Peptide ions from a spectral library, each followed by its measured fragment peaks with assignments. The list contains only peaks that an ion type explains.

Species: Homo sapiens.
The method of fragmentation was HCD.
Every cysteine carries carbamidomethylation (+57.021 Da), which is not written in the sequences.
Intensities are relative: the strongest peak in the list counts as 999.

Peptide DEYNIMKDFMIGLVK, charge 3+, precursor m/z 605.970
mz:129.10 int:561 [y1-H2O]
mz:130.09 int:239 [y1-NH3]
mz:136.08 int:749 [immonium Y]
mz:147.11 int:321 [y1]
mz:200.14 int:218 [internal NI-CO]
mz:217.08 int:999 [a2]
mz:228.13 int:113 [internal NI]
mz:245.08 int:560 [b2]
mz:246.18 int:226 [y2]
mz:278.11 int:500 [internal YN]
mz:284.20 int:59 [internal IGL]
mz:391.20 int:176 [internal YNI]
mz:416.29 int:428 [y4]
mz:525.81 int:111 [y9^2]
mz:529.37 int:256 [y5]
mz:591.32 int:137 [y10^2]
mz:635.26 int:55 [b5]
mz:647.87 int:148 [y11^2]
mz:660.41 int:218 [y6]
mz:696.37 int:128 [y12-NH3^2]
mz:704.89 int:166 [y12^2]
mz:786.42 int:352 [y13^2]
mz:807.48 int:135 [y7]
mz:904.49 int:50 [y8-H2O]
mz:922.51 int:526 [y8]
mz:1009.43 int:111 [b8]
mz:1050.61 int:304 [y9]
mz:1181.64 int:319 [y10]
Reliability: 0.99

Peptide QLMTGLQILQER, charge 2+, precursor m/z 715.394
mz:214.15 int:330 [a2]
mz:242.15 int:245 [b2]
mz:373.19 int:185 [b3]
mz:545.30 int:250 [y4]
mz:658.39 int:799 [y5]
mz:706.39 int:332 [precursor-H2O^2]
mz:706.89 int:856 [precursor-NH3^2]
mz:786.44 int:721 [y6]
mz:956.55 int:767 [y8]
mz:1057.60 int:999 [y9]
mz:1188.63 int:743 [y10]
Reliability: 0.99

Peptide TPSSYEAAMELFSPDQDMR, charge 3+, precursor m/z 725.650
mz:102.06 int:71 [immonium E]
mz:104.05 int:72 [immonium M]
mz:120.08 int:999 [immonium F]
mz:136.08 int:142 [immonium Y]
mz:157.10 int:45 [internal PS-CO]
mz:158.09 int:63 [y1-NH3]
mz:175.12 int:216 [y1]
mz:185.09 int:63 [internal PS]
mz:213.09 int:43 [internal PD]
mz:261.09 int:62 [internal ME]
mz:289.13 int:42 [y2-NH3]
mz:306.16 int:960 [y2]
mz:341.14 int:50 [internal PDQ]
mz:381.17 int:61 [y6^2]
mz:456.17 int:106 [internal PDQD]
mz:532.22 int:49 [y4-NH3]
mz:536.23 int:48 [b5]
mz:549.25 int:249 [y4]
mz:564.23 int:118 [internal PSSYE]
mz:635.27 int:158 [internal PSSYEA]
mz:664.27 int:196 [y5]
mz:718.30 int:65 [b7-H2O]
mz:736.31 int:59 [b7]
mz:761.32 int:476 [y6]
mz:789.34 int:142 [b8-H2O]
mz:807.35 int:153 [b8]
mz:831.32 int:47 [y7-NH3]
mz:848.36 int:340 [y7]
mz:995.43 int:253 [y8]
mz:1067.43 int:61 [b10]
mz:1108.51 int:70 [y9]
Reliability: 0.99

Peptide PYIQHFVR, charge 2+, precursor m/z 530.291
mz:110.07 int:30 [immonium H]
mz:136.08 int:126 [immonium Y]
mz:175.12 int:173 [y1]
mz:233.13 int:921 [a2]
mz:242.15 int:22 [internal IQ]
mz:249.16 int:92 [internal YI-CO]
mz:257.14 int:12 [internal HF-CO]
mz:261.12 int:756 [b2]
mz:266.13 int:20 [internal QH]
mz:274.19 int:79 [y2]
mz:277.16 int:31 [internal YI]
mz:279.66 int:34 [y4^2]
mz:285.14 int:42 [internal HF]
mz:335.18 int:54 [y5-NH3^2]
mz:343.69 int:19 [y5^2]
mz:374.21 int:110 [b3]
mz:379.21 int:26 [internal IQH]
mz:400.23 int:110 [y6^2]
mz:404.23 int:16 [y3-NH3]
mz:405.22 int:18 [internal YIQ]
mz:413.20 int:25 [internal QHF]
mz:421.26 int:182 [y3]
mz:473.25 int:19 [y7-NH3^2]
mz:474.27 int:14 [a4]
mz:481.77 int:192 [y7^2]
mz:484.26 int:10 [b4-H2O]
mz:502.27 int:48 [b4]
mz:512.26 int:15 [internal QHFV]
mz:521.29 int:15 [precursor-H2O^2]
mz:521.78 int:26 [precursor-NH3^2]
mz:526.28 int:20 [internal IQHF]
mz:541.29 int:44 [y4-NH3]
mz:558.32 int:526 [y4]
mz:611.33 int:20 [a5]
mz:639.33 int:39 [b5]
mz:669.35 int:105 [y5-NH3]
mz:686.38 int:768 [y5]
mz:782.44 int:42 [y6-NH3]
mz:786.39 int:32 [b6]
mz:799.46 int:999 [y6]
mz:945.50 int:39 [y7-NH3]
mz:962.52 int:535 [y7]
Reliability: 0.99